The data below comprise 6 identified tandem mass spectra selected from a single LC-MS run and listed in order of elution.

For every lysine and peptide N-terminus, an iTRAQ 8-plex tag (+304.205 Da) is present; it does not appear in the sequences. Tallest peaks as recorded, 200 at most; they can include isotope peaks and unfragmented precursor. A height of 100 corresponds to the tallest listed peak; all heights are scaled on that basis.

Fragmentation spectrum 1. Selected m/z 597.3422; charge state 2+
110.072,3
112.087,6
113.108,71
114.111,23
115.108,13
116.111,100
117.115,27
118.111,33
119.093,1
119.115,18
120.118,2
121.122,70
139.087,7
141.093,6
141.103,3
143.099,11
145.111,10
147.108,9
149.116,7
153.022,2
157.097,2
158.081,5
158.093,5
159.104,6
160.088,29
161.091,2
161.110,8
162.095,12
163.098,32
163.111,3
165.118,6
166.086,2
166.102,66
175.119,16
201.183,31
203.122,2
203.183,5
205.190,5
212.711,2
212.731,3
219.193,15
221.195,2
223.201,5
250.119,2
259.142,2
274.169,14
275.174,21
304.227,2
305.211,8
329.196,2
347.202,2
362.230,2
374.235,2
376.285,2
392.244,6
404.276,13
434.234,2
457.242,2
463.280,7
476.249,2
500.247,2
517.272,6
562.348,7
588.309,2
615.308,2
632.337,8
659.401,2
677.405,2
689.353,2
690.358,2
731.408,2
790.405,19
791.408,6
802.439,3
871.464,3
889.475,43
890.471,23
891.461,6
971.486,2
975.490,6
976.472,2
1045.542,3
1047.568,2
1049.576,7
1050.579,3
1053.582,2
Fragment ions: 175.12 -> y1 +R; 347.20 -> y3 +AT; 434.23 -> y4 +S; 632.34 -> y6 +PT; 731.41 -> y7 +V; 802.44 -> y8 +A; 392.24 -> b1 +S; 463.28 -> b2 +A; 562.35 -> b3 +V; 659.40 -> b4 +P; 158.09 -> y1-NH3; 259.14 -> y2-NH3; 517.27 -> y5-H2O; 615.31 -> y6-NH3; 112.09 -> imm(R-NH3); 305.21 -> intact tag; 113.11 -> reporter ion; 114.11 -> reporter ion; 115.11 -> reporter ion; 116.11 -> reporter ion; 117.12 -> reporter ion; 118.11 -> reporter ion; 119.12 -> reporter ion; 120.12 -> reporter ion; 121.12 -> reporter ion
Hits: {"SAVPTSATR": "probable"}

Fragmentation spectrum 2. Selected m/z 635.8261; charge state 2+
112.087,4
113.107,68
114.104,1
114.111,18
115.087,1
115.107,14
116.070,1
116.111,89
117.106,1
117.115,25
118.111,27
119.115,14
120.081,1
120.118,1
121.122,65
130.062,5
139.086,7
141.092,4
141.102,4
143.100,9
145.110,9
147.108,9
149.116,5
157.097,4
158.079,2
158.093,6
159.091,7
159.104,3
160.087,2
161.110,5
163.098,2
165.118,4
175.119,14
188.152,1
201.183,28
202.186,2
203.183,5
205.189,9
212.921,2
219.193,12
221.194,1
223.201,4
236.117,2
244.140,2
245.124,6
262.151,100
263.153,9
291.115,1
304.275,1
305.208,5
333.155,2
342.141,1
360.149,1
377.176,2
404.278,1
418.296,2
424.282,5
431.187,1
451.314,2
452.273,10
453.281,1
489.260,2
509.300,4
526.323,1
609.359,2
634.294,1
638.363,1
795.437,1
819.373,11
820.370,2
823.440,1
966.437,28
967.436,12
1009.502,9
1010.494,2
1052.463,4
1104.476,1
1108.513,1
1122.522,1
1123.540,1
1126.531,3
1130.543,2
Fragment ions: 175.12 -> y1 +R; 262.15 -> y2 +S; 377.18 -> y3 +D; 819.37 -> y7; 509.30 -> b2 +FG; 823.44 -> b4 +QW; 1009.50 -> b6 +AD; 158.09 -> y1-NH3; 244.14 -> y2-H2O; 245.12 -> y2-NH3; 360.15 -> y3-NH3; 431.19 -> y4-NH3; 424.28 -> a1; 609.36 -> a3; 112.09 -> imm(R-NH3); 159.09 -> imm(W); 113.11 -> reporter ion; 114.10 -> reporter ion; 114.11 -> reporter ion; 115.11 -> reporter ion; 116.11 -> reporter ion; 117.11 -> reporter ion; 117.12 -> reporter ion; 118.11 -> reporter ion; 119.12 -> reporter ion; 120.12 -> reporter ion; 121.12 -> reporter ion; 263.15 -> y2 M+1; 820.37 -> y7 M+1
Hits: {"FGQWADSR": "confident"}

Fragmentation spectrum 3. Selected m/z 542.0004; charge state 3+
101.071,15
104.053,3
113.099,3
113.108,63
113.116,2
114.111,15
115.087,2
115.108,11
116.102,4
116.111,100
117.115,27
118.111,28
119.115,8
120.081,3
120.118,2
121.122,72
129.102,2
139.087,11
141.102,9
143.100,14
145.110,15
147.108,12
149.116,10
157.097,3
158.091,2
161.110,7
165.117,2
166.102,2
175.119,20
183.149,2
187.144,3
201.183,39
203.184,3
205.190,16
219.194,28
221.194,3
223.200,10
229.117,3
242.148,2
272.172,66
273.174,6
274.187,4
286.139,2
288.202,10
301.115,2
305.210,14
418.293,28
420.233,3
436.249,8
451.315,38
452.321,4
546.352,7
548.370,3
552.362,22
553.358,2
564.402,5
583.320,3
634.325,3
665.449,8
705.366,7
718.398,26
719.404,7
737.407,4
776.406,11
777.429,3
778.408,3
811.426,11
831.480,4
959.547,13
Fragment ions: 451.32 -> y1 +K; 552.36 -> y2 +T; 665.45 -> y3 +I; 418.29 -> b1 +I; 546.35 -> b2 +Q; 718.40 -> b4 +GD; 831.48 -> b5 +L; 959.55 -> b6 +Q; 286.14 -> int. GDL; 301.12 -> int. QGD; 101.07 -> imm(Q); 305.21 -> intact tag; 113.11 -> reporter ion; 113.12 -> reporter ion; 114.11 -> reporter ion; 115.11 -> reporter ion; 116.10 -> reporter ion; 116.11 -> reporter ion; 117.12 -> reporter ion; 118.11 -> reporter ion; 119.12 -> reporter ion; 120.12 -> reporter ion; 121.12 -> reporter ion; 452.32 -> y1 M+1; 719.40 -> b4 M+1
Hits: {"IQGDLQITK": "confident"}

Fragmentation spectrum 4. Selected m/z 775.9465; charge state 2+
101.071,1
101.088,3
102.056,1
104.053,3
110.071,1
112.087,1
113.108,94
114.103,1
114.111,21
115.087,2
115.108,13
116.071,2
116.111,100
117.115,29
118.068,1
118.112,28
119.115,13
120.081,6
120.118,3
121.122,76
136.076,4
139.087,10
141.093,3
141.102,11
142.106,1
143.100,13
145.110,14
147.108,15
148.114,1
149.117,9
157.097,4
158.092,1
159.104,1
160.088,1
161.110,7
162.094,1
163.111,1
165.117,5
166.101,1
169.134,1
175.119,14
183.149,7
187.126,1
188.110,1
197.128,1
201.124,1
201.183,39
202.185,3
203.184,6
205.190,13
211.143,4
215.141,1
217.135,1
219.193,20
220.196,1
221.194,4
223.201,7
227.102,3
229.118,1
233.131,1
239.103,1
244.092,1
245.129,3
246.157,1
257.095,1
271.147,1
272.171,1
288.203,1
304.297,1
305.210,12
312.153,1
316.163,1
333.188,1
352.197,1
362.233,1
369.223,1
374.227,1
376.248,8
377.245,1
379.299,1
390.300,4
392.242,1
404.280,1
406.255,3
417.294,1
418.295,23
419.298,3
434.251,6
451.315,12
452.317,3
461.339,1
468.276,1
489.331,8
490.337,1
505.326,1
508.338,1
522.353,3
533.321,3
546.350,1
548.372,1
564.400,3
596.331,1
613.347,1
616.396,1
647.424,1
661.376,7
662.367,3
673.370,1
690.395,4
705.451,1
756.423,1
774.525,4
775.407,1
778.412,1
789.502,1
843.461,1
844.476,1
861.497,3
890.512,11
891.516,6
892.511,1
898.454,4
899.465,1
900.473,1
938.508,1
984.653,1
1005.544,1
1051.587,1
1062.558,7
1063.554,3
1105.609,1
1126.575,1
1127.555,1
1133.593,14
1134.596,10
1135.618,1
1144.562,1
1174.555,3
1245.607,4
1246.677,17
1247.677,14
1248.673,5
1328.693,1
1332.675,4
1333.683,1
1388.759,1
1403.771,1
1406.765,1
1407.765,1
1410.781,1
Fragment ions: 175.12 -> y1 +R; 246.16 -> y2 +A; 333.19 -> y3 +S; 690.40 -> y6 +PFL; 890.51 -> y8 +LS; 1005.54 -> y9 +D; 1062.56 -> y10 +G; 1133.59 -> y11 +A; 418.30 -> b1 +L; 489.33 -> b2 +A; 546.35 -> b3 +G; 661.38 -> b4 +D; 861.50 -> b6 +LS; 1105.61 -> b8 +PF; 158.09 -> y1-NH3; 316.16 -> y3-NH3; 673.37 -> y6-NH3; 390.30 -> a1; 461.34 -> a2; 244.09 -> int. AGD; 112.09 -> imm(R-NH3); 305.21 -> intact tag; 113.11 -> reporter ion; 114.10 -> reporter ion; 114.11 -> reporter ion; 115.11 -> reporter ion; 116.11 -> reporter ion; 117.12 -> reporter ion; 118.11 -> reporter ion; 119.12 -> reporter ion; 120.12 -> reporter ion; 121.12 -> reporter ion; 419.30 -> b1 M+1; 490.34 -> b2 M+1; 891.52 -> y8 M+1; 892.51 -> y8 M+2; 1063.55 -> y10 M+1; 1134.60 -> y11 M+1
Hits: {"LAGDLSPFLSAR": "confident"}

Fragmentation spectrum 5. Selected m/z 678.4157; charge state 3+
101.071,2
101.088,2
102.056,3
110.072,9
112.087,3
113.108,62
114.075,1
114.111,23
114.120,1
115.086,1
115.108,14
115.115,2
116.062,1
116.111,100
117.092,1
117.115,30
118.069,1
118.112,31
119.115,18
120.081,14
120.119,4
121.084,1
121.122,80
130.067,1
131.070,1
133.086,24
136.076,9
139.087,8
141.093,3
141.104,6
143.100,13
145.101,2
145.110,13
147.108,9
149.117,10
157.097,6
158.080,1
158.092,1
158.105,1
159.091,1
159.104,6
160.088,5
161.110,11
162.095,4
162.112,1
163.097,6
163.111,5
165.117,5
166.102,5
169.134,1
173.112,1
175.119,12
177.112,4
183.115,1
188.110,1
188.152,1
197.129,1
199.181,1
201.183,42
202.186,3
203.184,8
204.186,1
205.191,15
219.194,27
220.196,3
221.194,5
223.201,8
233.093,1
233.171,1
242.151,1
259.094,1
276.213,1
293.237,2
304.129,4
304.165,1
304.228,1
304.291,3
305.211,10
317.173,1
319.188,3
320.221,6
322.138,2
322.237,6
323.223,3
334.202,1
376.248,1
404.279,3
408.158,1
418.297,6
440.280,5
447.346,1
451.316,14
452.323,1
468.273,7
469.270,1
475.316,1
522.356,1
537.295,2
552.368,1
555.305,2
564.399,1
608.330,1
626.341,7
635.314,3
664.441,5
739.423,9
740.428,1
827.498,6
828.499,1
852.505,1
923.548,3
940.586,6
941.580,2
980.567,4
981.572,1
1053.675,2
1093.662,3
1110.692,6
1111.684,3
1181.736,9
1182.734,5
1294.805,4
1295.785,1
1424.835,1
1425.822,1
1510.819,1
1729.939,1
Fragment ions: 175.12 -> y1 +R; 664.44 -> y3 +GK; 827.50 -> y4 +Y; 940.59 -> y5 +I; 1053.68 -> y6 +I; 1110.69 -> y7 +G; 1181.74 -> y8 +A; 1294.81 -> y9 +I; 468.27 -> b1 +Y; 555.31 -> b2 +S; 626.34 -> b3 +A; 739.42 -> b4 +L; 852.51 -> b5 +I; 923.55 -> b6 +A; 980.57 -> b7 +G; 1093.66 -> b8 +I; 158.09 -> y1-NH3; 537.30 -> b2-H2O; 608.33 -> b3-H2O; 440.28 -> a1; 242.15 -> int. IAG; 112.09 -> imm(R-NH3); 136.08 -> imm(Y); 305.21 -> intact tag; 113.11 -> reporter ion; 114.11 -> reporter ion; 114.12 -> reporter ion; 115.11 -> reporter ion; 115.12 -> reporter ion; 116.11 -> reporter ion; 117.12 -> reporter ion; 118.11 -> reporter ion; 119.12 -> reporter ion; 120.12 -> reporter ion; 121.12 -> reporter ion; 740.43 -> b4 M+1; 828.50 -> y4 M+1; 981.57 -> b7 M+1; 1182.73 -> y8 M+1
Hits: {"YSALIAGIIYGKR": "confident"}

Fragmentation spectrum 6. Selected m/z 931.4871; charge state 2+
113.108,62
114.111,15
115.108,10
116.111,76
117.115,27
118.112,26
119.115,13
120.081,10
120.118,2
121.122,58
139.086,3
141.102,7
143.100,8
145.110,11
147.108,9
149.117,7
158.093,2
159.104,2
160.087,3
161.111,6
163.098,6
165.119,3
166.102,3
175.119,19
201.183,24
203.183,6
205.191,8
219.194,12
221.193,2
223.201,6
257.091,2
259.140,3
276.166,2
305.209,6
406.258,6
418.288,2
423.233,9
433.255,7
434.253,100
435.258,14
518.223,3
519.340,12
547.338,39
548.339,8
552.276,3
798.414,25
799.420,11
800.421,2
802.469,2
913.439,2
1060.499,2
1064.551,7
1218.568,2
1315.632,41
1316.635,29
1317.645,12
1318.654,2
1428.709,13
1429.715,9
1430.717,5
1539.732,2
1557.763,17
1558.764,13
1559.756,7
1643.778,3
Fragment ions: 175.12 -> y1 +R; 276.17 -> y2 +T; 423.23 -> y3 +F; 552.28 -> y4 +E; 798.41 -> y6 +FV; 913.44 -> y7 +D; 1060.50 -> y8 +F; 1218.57 -> y10 +SA; 1315.63 -> y11 +P; 1428.71 -> y12 +L; 434.25 -> b1 +E; 547.34 -> b2 +L; 802.47 -> b5 +PSA; 1064.55 -> b7 +FD; 158.09 -> y1-NH3; 259.14 -> y2-NH3; 406.26 -> a1; 519.34 -> a2; 518.22 -> int. PSAFD; 305.21 -> intact tag; 113.11 -> reporter ion; 114.11 -> reporter ion; 115.11 -> reporter ion; 116.11 -> reporter ion; 117.12 -> reporter ion; 118.11 -> reporter ion; 119.12 -> reporter ion; 120.12 -> reporter ion; 121.12 -> reporter ion; 435.26 -> b1 M+1; 548.34 -> b2 M+1; 799.42 -> y6 M+1; 800.42 -> y6 M+2; 1316.64 -> y11 M+1; 1317.65 -> y11 M+2; 1318.65 -> y11 M+3; 1429.72 -> y12 M+1; 1430.72 -> y12 M+2
Hits: {"ELPSAFDFVEFTR": "confident"}

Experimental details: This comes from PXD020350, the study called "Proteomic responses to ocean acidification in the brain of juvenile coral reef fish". The sample is from Acanthochromis polyacanthus. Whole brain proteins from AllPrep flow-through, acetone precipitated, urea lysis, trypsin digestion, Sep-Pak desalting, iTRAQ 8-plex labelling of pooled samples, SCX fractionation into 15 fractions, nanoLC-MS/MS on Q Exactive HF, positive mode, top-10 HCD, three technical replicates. Sample details: material: whole brain; time: juvenile, 5 weeks old; extract: protein, tryptic peptides, SCX fractionated; mixed channels: control and elevated CO2 (short-term, long-term, inter-generational) for sensitive and tolerant parental phenotypes. Peptides were produced with trypsin as the protease. Acquisition instrument: Q Exactive HF.